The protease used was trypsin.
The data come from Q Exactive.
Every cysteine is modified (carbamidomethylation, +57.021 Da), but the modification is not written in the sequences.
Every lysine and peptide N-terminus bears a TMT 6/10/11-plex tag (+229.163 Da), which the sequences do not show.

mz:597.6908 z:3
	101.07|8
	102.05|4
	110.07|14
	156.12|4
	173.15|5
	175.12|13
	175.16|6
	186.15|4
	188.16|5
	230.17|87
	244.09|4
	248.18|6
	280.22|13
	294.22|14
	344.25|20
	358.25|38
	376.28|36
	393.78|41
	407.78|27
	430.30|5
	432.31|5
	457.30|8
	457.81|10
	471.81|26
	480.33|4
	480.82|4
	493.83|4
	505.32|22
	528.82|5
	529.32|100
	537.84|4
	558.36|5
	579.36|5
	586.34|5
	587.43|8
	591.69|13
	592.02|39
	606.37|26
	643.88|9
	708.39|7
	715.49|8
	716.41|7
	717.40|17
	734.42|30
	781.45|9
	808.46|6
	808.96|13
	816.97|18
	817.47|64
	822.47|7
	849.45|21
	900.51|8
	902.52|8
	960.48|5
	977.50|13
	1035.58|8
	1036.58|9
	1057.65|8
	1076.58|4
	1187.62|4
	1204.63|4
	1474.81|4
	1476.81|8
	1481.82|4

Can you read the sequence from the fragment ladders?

The neutral mass is 1790.051 Da for the 3+ precursor at m/z 597.6908.

From a start of water plus a proton (19.018), the y ions read from the C-terminal end:
y1 376.28: +357.26 = K(+229.16)
y2 505.32: +129.04 = E
y3 606.37: +101.05 = T
y4 734.42: +128.05 = Q
y5 849.45: +115.03 = D
y6 977.50: +128.05 = Q
y7 1076.58: +99.08 = V
y8 1204.63: +128.05 = Q
Taking the last y ion from MH+ leaves 586.43 = K(+229.16) with the terminal +229.16

b fragments, read from the N-terminus, starting with one proton (1.007):
b1 587.43: +586.42 = K(+229.16) with the terminal +229.16
b2 715.49: +128.06 = Q
b? 1057.65: +342.16 = an unread stretch

The peptide that matches is KQVQDQTEK, with a calculated mass of 1790.051 Da.

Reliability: 99%
Peaks accounted for: 101.07 imm(Q); 102.05 imm(E); 230.17 intact tag; 244.09 int(QD); 294.22 b(1)^2; 358.25 b(2)^2; 376.28 y(1); 407.78 b(3)^2; 471.81 b(4)^2; 505.32 y(2); 529.32 b(5)^2; 587.43 b(1); 591.69 parent-H2O^3; 592.02 parent-NH3^3; 606.37 y(3); 643.88 b(7)^2; 708.39 b(8)^2; 715.49 b(2); 716.41 y(4)-H2O; 717.40 y(4)-NH3; 734.42 y(4); 849.45 y(5); 960.48 y(6)-NH3; 977.50 y(6); 1057.65 b(5); 1076.58 y(7); 1187.62 y(8)-NH3; 1204.63 y(8)